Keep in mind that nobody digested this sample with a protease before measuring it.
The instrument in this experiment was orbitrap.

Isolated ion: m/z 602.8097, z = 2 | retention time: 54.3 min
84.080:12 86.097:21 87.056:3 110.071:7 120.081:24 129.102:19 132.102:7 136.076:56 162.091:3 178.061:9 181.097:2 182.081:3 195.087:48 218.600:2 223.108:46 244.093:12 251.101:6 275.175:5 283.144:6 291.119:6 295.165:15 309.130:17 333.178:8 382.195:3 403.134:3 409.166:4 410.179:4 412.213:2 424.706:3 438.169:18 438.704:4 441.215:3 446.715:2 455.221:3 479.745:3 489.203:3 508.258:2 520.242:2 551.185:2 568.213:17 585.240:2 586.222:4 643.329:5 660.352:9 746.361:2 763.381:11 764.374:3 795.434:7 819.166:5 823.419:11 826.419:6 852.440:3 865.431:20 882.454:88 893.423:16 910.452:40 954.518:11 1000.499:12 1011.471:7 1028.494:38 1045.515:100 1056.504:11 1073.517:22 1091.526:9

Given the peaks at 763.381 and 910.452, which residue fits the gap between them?
A residue mass of 147.068, that of phenylalanine (F), matches the observed gap of 147.071.

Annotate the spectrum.
84.080 [imm K-17]; 86.097 [imm L/I]; 87.056 [imm N]; 120.081 [imm F]; 132.102 [y(1)]; 136.076 [imm Y]; 223.108 [a(2)]; 251.101 [b(2)]; 295.165 [y(2)]; 382.195 [b(6)^2]; 746.361 [b(6)-17]; 763.381 [b(6)]; 826.419 [y(6)]; 882.454 [a(7)]; 893.423 [b(7)-17]; 910.452 [b(7)]; 954.518 [y(7)]; 1045.515 [a(8)]; 1056.504 [b(8)-17]; 1073.517 [b(8)]

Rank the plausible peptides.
{"SYKRNNFYI": "95%"}

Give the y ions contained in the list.
y1, y2, y6 and y7.

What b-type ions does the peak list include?
b2, b6, b7 and b8.